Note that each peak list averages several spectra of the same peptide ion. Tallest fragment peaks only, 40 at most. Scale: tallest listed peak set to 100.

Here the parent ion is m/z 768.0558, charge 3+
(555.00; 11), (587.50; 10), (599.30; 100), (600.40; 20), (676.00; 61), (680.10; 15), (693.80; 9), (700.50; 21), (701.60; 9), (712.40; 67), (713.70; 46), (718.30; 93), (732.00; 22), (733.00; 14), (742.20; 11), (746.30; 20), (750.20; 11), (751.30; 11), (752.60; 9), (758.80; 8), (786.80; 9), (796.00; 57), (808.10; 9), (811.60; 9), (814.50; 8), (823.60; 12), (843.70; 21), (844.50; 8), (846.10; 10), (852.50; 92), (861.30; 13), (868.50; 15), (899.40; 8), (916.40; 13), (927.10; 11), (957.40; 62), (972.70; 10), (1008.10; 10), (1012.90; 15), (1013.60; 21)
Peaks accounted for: 599.30 is y5; 600.40 is y5 isotope; 693.80 is y13++; 712.40 is y6; 718.30 is b13++; 746.30 is b14++; 796.00 is b15++; 811.60 is y7; 852.50 is b16++; 868.50 is y8; 899.40 is b8-NH3; 916.40 is b8; 1008.10 is b19++
Candidates, best first:
1. LSLQNC(+57.02)SLTEAGC(+57.02)GVLPDVLR - 0.90
Modifications: carbamidomethylation on C6 and carbamidomethylation on C13
Theoretical neutral mass: 2301.1457 Da
Explained intensity: 52%
Cleavages seen: 6 of 20
Protein match: Ribonuclease inhibitor (Rnh1, P29315)
Location: 85-105
Species: Rattus norvegicus
Stretches of unproven order: L1-L8, T9-C13, P17-V19, L20-R21

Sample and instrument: The sample material stems from Rattus norvegicus. The technique used to fragment the peptides was CID. Low-resolution MS/MS; allow 0.5 m/z on fragment masses.